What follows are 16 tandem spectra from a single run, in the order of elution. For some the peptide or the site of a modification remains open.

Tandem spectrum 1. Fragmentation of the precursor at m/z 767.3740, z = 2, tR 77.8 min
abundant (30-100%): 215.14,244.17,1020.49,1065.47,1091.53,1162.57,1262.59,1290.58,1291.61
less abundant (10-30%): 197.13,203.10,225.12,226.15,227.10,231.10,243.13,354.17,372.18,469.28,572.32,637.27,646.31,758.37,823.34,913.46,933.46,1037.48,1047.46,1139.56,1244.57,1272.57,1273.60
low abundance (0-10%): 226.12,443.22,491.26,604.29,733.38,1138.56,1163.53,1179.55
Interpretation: EIEAASAELEPQPK with a sodium ion in place of a proton (+21.982 Da) (unlocalised) (good)
Precursor neutral mass: 1532.733 Da
Assignments:
| m/z | ion |
|---|---|
| 215.14 | a2 |
| 225.12 | b2-H2O |
| 226.12 | internal PQ |
| 226.15 | y2-H2O |
| 227.10 | internal EP |
| 243.13 | b2 |
| 244.17 | y2 |
| 354.17 | b3-H2O |
| 372.18 | b3 |
| 443.22 | b4 |
| 469.28 | y4 |
| 646.31 | y12^2 |
| 758.37 | prec-H2O^2 |
| 823.34 | b8 |
| 933.46 | y8 |
| 1020.49 | y9 |
| 1037.48 | a10 |
| 1047.46 | b10-H2O |
| 1065.47 | b10 |
| 1091.53 | y10 |
| 1162.57 | y11 |
| 1262.59 | a12 |
| 1272.57 | b12-H2O |
| 1273.60 | y12-H2O |
| 1290.58 | b12 |
| 1291.61 | y12 |

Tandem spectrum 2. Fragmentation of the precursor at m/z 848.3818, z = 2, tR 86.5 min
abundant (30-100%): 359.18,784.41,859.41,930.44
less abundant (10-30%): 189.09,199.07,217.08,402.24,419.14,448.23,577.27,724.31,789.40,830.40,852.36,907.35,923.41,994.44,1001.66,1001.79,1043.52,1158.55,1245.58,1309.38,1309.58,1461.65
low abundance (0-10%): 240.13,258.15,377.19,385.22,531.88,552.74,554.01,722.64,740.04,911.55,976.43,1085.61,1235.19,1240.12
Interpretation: GLSESDIAAQM(ox)EAW(ox)R (fair)
Precursor neutral mass: 1694.749 Da
Assignments:
| m/z | ion |
|---|---|
| 240.13 | b3-H2O |
| 258.15 | b3 |
| 359.18 | y2-H2O |
| 377.19 | y2 |
| 419.14 | internal SESD |
| 448.23 | y3 |
| 577.27 | y4 |
| 724.31 | y5 |
| 852.36 | y6 |
| 859.41 | y7-CH4SO |
| 923.41 | y7 |
| 930.44 | y8-CH4SO |
| 976.43 | y8-H2O |
| 994.44 | y8 |
| 1043.52 | y9-CH4SO |
| 1158.55 | y10-CH4SO |
| 1245.58 | y11-CH4SO |
| 1309.58 | y11 |

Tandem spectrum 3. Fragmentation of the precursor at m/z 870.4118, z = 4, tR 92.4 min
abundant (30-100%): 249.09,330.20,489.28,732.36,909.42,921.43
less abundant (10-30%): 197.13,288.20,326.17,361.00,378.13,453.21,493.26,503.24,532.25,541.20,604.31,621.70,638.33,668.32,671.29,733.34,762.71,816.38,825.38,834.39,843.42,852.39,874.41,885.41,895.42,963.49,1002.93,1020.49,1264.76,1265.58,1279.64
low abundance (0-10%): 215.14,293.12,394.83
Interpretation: KLM(ox)SYDEPEREAPSPAPVEASSAVSTEN(deam)GSGIR (good)
Elemental formula: C145H232N40O57S | Share of listed intensity explained: 46% | Cleavages seen: 10 of 32 | Precursor neutral mass: 3477.618 Da
Assignments:
| m/z | ion |
|---|---|
| 197.13 | internal PV |
| 288.20 | y2 |
| 326.17 | internal PVE |
| 489.28 | y5 |
| 604.31 | y6 |
| 733.34 | y7 |
| 825.38 | b14^2 |
| 834.39 | y8 |
| 909.42 | b16^2 |
| 921.43 | y9 |
| 1020.49 | y10 |
| 1265.58 | b10 |

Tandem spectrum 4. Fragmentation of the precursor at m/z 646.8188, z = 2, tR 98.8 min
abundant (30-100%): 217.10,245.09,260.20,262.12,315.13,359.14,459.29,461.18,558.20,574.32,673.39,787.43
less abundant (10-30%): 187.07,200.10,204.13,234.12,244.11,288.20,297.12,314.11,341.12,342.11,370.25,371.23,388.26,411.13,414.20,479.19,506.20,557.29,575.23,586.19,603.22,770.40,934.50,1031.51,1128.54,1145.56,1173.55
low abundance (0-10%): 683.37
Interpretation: FNN(-nh3)FNVDAQLK (fair)
Precursor neutral mass: 1291.623 Da
Assignments:
| m/z | ion |
|---|---|
| 187.07 | internal DA |
| 200.10 | internal AQ |
| 234.12 | a2 |
| 244.11 | b2-H2O |
| 245.09 | b2-NH3 |
| 260.20 | y2 |
| 262.12 | b2 |
| 315.13 | internal DAQ |
| 341.12 | b3-H2O |
| 342.11 | b3-NH3 |
| 359.14 | b3 |
| 370.25 | y3-H2O |
| 371.23 | y3-NH3 |
| 388.26 | y3 |
| 414.20 | internal VDAQ |
| 459.29 | y4 |
| 506.20 | b4 |
| 557.29 | y5-NH3 |
| 574.32 | y5 |
| 603.22 | b5-NH3 |
| 673.39 | y6 |
| 770.40 | y7-NH3 |
| 787.43 | y7 |
| 934.50 | y8 |
| 1031.51 | y9 |
| 1128.54 | y10-NH3 |
| 1145.56 | y10 |

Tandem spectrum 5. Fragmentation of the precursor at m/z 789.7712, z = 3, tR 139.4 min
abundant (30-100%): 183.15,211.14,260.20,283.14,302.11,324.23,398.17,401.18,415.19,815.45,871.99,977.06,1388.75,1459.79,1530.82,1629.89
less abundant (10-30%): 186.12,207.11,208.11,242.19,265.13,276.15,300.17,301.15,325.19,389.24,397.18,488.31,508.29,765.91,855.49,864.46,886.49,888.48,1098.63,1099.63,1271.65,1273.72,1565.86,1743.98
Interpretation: N(deam)GKNPILVAADVYRPAAVEQLK (speculative); NGKN(deam)PILVAADVYRPAAVEQLK (speculative)
The fragments leave the site open.
Precursor neutral mass: 2366.292 Da
Assignments for the first candidate:
| m/z | ion |
|---|---|
| 183.15 | internal PI-CO |
| 186.12 | internal GK |
| 211.14 | internal PI |
| 242.19 | y2-H2O |
| 260.20 | y2 |
| 283.14 | b3-H2O |
| 300.17 | internal GKN |
| 301.15 | b3 |
| 324.23 | internal PIL |
| 325.19 | internal NPI |
| 397.18 | b4-H2O |
| 398.17 | b4-NH3 |
| 415.19 | b4 |
| 765.91 | y14^2 |
| 815.45 | y15^2 |
| 855.49 | y8 |
| 871.99 | y16^2 |
| 977.06 | y18^2 |
| 1273.72 | y11 |
| 1388.75 | y12 |
| 1459.79 | y13 |
| 1530.82 | y14 |
| 1629.89 | y15 |

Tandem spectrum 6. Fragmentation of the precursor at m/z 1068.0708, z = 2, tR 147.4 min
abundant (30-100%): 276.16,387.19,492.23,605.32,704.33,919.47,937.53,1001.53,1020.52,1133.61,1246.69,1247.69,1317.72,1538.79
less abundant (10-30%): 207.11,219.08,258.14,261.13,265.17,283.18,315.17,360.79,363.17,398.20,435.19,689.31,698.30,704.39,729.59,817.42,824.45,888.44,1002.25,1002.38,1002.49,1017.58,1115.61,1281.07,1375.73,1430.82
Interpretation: KAM(ox)LEDIAILTGGTVISEEK picked at isotope +1 (firm)
Elemental formula: C92H160N22O33S | Share of listed intensity explained: 72% | Cleavages seen: 10 of 19 | Precursor neutral mass: 2134.127 Da (M+1 peak)
Assignments:
| m/z | ion |
|---|---|
| 219.08 | internal AM(ox) |
| 258.14 | y2-H2O |
| 261.13 | internal M(ox)L |
| 276.16 | y2 |
| 283.18 | b3-CH4SO |
| 315.17 | internal GGTV |
| 387.19 | y3-H2O |
| 492.23 | y4 |
| 605.32 | y5 |
| 704.33 | b6 |
| 704.39 | y6 |
| 817.42 | b7 |
| 824.45 | b8-CH4SO |
| 888.44 | b8 |
| 919.47 | y9 |
| 937.53 | b9-CH4SO |
| 1001.53 | b9 |
| 1002.49 | y10-H2O |
| 1020.52 | y10 |
| 1115.61 | y11-H2O |
| 1133.61 | y11 |
| 1246.69 | y12 |
| 1247.69 | y12 isotope |
| 1317.72 | y13 |
| 1430.82 | y14 |

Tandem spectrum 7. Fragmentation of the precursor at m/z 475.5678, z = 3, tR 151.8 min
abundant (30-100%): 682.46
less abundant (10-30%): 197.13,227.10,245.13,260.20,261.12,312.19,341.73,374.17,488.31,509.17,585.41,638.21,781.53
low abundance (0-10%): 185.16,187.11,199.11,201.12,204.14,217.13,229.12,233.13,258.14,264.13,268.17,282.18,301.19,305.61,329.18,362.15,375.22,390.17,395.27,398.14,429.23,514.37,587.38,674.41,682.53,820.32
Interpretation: GLVGEEISVLDLK, carrying an iron(III) ion in place of three protons (+52.911 Da) at an undetermined site (good)
Precursor neutral mass: 1423.682 Da
Assignments:
| m/z | ion |
|---|---|
| 260.20 | y2 |
| 375.22 | y3 |
| 429.23 | internal EISV |
| 488.31 | y4 |
| 587.38 | y5 |
| 674.41 | y6 |

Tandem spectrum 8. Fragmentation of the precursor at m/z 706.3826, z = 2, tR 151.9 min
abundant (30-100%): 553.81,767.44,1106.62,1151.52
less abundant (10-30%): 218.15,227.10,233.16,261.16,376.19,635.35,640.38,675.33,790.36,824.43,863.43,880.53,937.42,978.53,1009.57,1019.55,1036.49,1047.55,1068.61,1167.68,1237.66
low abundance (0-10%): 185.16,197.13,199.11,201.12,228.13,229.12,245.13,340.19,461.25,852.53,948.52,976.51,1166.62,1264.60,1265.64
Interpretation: no peptide assigned
Precursor neutral mass: 1410.751 Da

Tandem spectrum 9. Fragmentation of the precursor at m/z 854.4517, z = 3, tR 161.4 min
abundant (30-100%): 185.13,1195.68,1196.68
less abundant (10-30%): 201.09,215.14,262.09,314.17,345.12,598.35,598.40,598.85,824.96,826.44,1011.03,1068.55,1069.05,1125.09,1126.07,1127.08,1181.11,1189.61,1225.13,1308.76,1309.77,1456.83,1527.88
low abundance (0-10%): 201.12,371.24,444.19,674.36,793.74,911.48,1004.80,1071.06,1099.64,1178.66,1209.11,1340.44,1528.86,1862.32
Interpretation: GGM(ox)TVSLSGVEAFLPGSQ(deam)IDVKPVR (fair)
Precursor neutral mass: 2560.333 Da
Assignments:
| m/z | ion |
|---|---|
| 262.09 | b3 |
| 345.12 | b4-H2O |
| 371.24 | y3 |
| 444.19 | b5-H2O |
| 598.40 | y5 |
| 598.85 | y11^2 |
| 1099.64 | y10 |
| 1178.66 | y11-H2O |
| 1196.68 | y11 |
| 1309.77 | y12 |
| 1456.83 | y13 |
| 1527.88 | y14 |

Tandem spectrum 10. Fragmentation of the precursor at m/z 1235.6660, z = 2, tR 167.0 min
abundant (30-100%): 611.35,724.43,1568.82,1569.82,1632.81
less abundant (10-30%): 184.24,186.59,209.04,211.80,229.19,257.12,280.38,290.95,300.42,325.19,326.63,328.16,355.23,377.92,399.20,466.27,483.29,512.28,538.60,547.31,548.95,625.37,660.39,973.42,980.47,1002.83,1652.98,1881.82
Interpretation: IVAAQQLLPQVTM(ox)DDAVLTDIAK picked at isotope +1 (good)
Elemental formula: C108H185N27O36S | Share of listed intensity explained: 58% | Cleavages seen: 7 of 22 | Precursor neutral mass: 2469.317 Da (M+1 peak)
Assignments:
| m/z | ion |
|---|---|
| 325.19 | internal PQV |
| 328.16 | internal AQQ |
| 355.23 | b4 |
| 399.20 | internal AAQQ |
| 466.27 | b5-NH3 |
| 483.29 | b5 |
| 547.31 | y5 |
| 611.35 | b6 |
| 660.39 | y6 |
| 724.43 | b7 |
| 1568.82 | y15-CH4SO |
| 1569.82 | y15-CH4SO isotope |
| 1632.81 | y15 |

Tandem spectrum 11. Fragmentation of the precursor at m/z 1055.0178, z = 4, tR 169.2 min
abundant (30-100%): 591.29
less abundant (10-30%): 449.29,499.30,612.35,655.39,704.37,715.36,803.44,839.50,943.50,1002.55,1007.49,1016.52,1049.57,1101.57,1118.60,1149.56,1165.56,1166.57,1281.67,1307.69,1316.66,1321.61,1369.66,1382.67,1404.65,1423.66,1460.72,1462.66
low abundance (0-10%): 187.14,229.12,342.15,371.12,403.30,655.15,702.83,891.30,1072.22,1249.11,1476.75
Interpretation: VLVHYTGTYDDGTVFDSSVERGPLEVTIGTGM(ox)VIPGFDR picked at isotope +1 (good)
Elemental formula: C187H287N47O62S | Share of listed intensity explained: 58% | Cleavages seen: 11 of 38 | Precursor neutral mass: 4216.042 Da (M+1 peak)
Assignments:
| m/z | ion |
|---|---|
| 229.12 | internal VE |
| 449.29 | b4 |
| 591.29 | y5 |
| 612.35 | b5 |
| 702.83 | b13-H2O^2 |
| 704.37 | y6 |
| 803.44 | y7 |
| 943.50 | y9-CH4SO |
| 1007.49 | y9 |
| 1016.52 | b9-H2O |
| 1101.57 | y11-CH4SO |
| 1149.56 | b10 |
| 1165.56 | y11 |
| 1166.57 | y11 isotope |
| 1321.61 | b12 |
| 1369.66 | b25^2 |
| 1404.65 | b13-H2O |
| 1460.72 | b27-H2O^2 |
| 1476.75 | y28^2 |

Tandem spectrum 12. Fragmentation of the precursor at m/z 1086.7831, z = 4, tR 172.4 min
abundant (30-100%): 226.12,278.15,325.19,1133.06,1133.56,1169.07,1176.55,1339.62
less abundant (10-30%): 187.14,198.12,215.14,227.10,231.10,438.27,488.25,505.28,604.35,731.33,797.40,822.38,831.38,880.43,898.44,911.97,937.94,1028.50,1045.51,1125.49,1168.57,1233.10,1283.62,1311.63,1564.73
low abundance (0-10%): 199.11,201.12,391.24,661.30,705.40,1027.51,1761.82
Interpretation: TIMGGIHSTFMYPQVLTEAPETDYVVRGEGEEVTVNLMK picked at isotope +2 (good)
Elemental formula: C191H301N47O62S3 | Share of listed intensity explained: 90% | Cleavages seen: 17 of 38 | Precursor neutral mass: 4343.103 Da (M+2 peak)
Assignments:
| m/z | ion |
|---|---|
| 187.14 | a2 |
| 198.12 | internal PQ-CO |
| 199.11 | internal PE-CO |
| 201.12 | internal VT |
| 215.14 | b2 |
| 226.12 | internal PQ |
| 227.10 | internal PE |
| 231.10 | internal TE |
| 278.15 | y2 |
| 325.19 | internal PQV |
| 391.24 | y3 |
| 438.27 | internal PQVL |
| 488.25 | y4-NH3 |
| 505.28 | y4 |
| 604.35 | y5 |
| 661.30 | b12-H2O^2 |
| 705.40 | y6 |
| 797.40 | b8 |
| 880.43 | b9-H2O |
| 898.44 | b9 |
| 911.97 | y16^2 |
| 1027.51 | b10-H2O |
| 1045.51 | b10 |
| 1133.06 | y20^2 |
| 1133.56 | y20^2 isotope |
| 1168.57 | y21^2 |
| 1169.07 | y21^2 isotope |
| 1176.55 | b11 |
| 1233.10 | y22^2 |
| 1283.62 | y23^2 |
| 1311.63 | a12 |
| 1339.62 | b12 |
| 1564.73 | b14 |

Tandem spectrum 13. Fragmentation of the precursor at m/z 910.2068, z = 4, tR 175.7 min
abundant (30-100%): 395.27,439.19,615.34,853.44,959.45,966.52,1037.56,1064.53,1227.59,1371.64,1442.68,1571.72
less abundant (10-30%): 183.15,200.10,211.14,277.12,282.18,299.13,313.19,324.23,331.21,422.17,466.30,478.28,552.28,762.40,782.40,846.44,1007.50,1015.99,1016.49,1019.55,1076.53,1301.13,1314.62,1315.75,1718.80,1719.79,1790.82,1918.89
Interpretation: APLLAGGSADLAPSN(deam)GTLIGAAFEAGSYGGSTFHFGVR (tentative); APLLAGGSADLAPSNGTLIGAAFEAGSYGGSTFHFGVR picked at isotope +1 (tentative)
A deamidated peptide is hard to tell from a heavier isotope of the unmodified one.
Precursor neutral mass: 3636.798 Da
Assignments for the first candidate:
| m/z | ion |
|---|---|
| 183.15 | internal PL-CO |
| 200.10 | internal GAA |
| 211.14 | internal PL |
| 277.12 | internal FE |
| 282.18 | b3 |
| 313.19 | internal IGAA |
| 324.23 | internal PLL |
| 331.21 | y3 |
| 395.27 | b4 |
| 466.30 | b5 |
| 478.28 | y4 |
| 615.34 | y5 |
| 762.40 | y6 |
| 853.44 | b10 |
| 959.45 | y19^2 |
| 966.52 | b11 |
| 1007.50 | y9 |
| 1015.99 | y20^2 |
| 1016.49 | y20^2 isotope |
| 1019.55 | b12-H2O |
| 1037.56 | b12 |
| 1064.53 | y10 |
| 1227.59 | y11 |
| 1301.13 | y26^2 |
| 1314.62 | y12 |
| 1371.64 | y13 |
| 1442.68 | y14 |
| 1571.72 | y15 |
| 1718.80 | y16 |
| 1719.79 | y16 isotope |

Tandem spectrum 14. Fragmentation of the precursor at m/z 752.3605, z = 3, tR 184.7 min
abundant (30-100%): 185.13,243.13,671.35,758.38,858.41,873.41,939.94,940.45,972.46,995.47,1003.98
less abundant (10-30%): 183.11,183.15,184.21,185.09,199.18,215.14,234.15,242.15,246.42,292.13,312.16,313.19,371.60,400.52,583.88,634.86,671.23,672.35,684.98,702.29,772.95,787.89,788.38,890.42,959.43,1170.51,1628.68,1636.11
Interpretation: ALQYGM(ox)PLEELVDSFTFTR and a sodium ion in place of a proton (+21.982 Da), position not fixed by the fragments (good)
Precursor neutral mass: 2254.060 Da
Assignments:
| m/z | ion |
|---|---|
| 185.13 | b2 |
| 313.19 | b3 |
| 671.35 | y5 |
| 758.38 | y6 |
| 788.38 | y13^2 |
| 858.41 | y15-CH4SO^2 |
| 873.41 | y7 |
| 890.42 | y15^2 |
| 972.46 | y8 |
| 1170.51 | b10 |

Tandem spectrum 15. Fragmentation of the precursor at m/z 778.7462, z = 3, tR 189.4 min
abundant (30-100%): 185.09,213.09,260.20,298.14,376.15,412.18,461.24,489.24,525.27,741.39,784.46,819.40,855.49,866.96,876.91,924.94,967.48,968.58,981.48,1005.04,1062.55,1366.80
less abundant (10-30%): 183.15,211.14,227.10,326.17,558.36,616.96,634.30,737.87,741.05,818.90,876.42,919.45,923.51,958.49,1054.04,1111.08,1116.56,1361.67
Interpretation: IPDYLSQLGELVLAPEANIIK with a calcium ion in place of two protons (+37.947 Da) (unlocalised) (good)
Precursor neutral mass: 2333.217 Da
Assignments:
| m/z | ion |
|---|---|
| 183.15 | a2 |
| 211.14 | b2 |
| 260.20 | y2 |
| 298.14 | internal APE |
| 326.17 | b3 |
| 376.15 | internal PDY |
| 412.18 | internal PEAN |
| 461.24 | a4 |
| 489.24 | b4 |
| 525.27 | internal PEANI |
| 558.36 | y5 |
| 741.05 | y20^3 |
| 741.39 | y20^3 isotope |
| 784.46 | y7 |
| 855.49 | y8 |
| 866.96 | y16^2 |
| 923.51 | y17^2 |
| 968.58 | y9 |
| 1005.04 | y18^2 |
| 1054.04 | y19-NH3^2 |
| 1062.55 | y19^2 |
| 1111.08 | y20^2 |

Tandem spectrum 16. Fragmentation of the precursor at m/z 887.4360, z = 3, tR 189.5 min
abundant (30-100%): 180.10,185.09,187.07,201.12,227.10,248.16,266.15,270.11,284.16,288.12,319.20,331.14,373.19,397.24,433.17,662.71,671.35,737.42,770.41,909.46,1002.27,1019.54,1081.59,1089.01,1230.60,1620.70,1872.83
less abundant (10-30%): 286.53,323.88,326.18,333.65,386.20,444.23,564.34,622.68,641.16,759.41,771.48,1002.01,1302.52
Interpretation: SLPSVIMQAIGESETWGDYAALATK + a sodium ion in place of a proton (+21.982 Da) (site open) (tentative)
Precursor neutral mass: 2659.286 Da
Assignments:
| m/z | ion |
|---|---|
| 201.12 | b2 |
| 248.16 | y2 |
| 266.15 | internal PSV-H2O |
| 284.16 | internal PSV |
| 319.20 | y3 |
| 331.14 | internal MQA |
| 373.19 | internal IMQ |
| 397.24 | internal LPSV |
| 444.23 | internal IMQA |
| 737.42 | y7 |
| 909.46 | y9 |
| 1089.01 | y20^2 |
| 1230.60 | y23^2 |
| 1620.70 | y15 |

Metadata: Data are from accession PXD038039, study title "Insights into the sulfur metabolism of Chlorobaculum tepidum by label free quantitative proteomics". This one is from Chlorobaculum tepidum TLS. The sample: material: whole cell lysate; time: 20 hours post incubation. Peptides were produced with trypsin as the protease. Fragmentation was done with HCD.